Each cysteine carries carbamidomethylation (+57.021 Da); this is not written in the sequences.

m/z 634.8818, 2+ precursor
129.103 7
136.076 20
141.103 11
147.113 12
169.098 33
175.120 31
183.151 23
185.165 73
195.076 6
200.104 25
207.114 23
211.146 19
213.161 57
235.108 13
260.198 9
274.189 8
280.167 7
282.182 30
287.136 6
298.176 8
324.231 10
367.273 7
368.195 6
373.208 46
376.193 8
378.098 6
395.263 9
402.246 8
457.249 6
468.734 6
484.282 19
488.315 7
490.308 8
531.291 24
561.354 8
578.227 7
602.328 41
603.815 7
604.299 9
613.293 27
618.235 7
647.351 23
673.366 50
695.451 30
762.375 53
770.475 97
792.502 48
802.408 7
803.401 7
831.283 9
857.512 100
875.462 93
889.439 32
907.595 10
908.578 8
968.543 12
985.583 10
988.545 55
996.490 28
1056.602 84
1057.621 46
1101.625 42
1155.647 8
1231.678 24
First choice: IVAQSPLSNVIK
Estimated confidence: near certain, 99%
PTMs: none; Molecular formula: C57H101N15O17; Calculated monoisotopic mass: 1267.7500 Da; Precursor error: -0.7 ppm; Intensity explained: 32%; Backbone bonds with an ion: 6 of 11; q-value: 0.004; Protein match: Protein split ends isoform X1 (LOC113492996, A0A7E5VE49); Protein positions: 2897-2908; Organism: Trichoplusia ni; Measured neutral mass: 1267.749 Da
Annotated peaks:
857.512: y8
770.475: y7
1056.602: y10
185.165: a2
213.161: b2
484.282: y9-18^2
147.113: y1
968.543: y9-17
985.583: y9
260.198: y2
298.176: internal SPL
280.167: internal SPL-18
129.103: y1-18
287.136: internal AQS

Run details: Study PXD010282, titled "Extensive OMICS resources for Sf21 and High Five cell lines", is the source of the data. Species in the dataset: Spodoptera frugiperda and Trichoplusia ni. Sample details: strain: High Five; material: cells; extract: tryptic peptides, high pH reversed-phase prefractionated; method: MaxQuant Andromeda peak list, HCD FTMS. Protease: trypsin. The peak lists were processed by MaxQuant, which moves fragments of known charge to their 1+ m/z.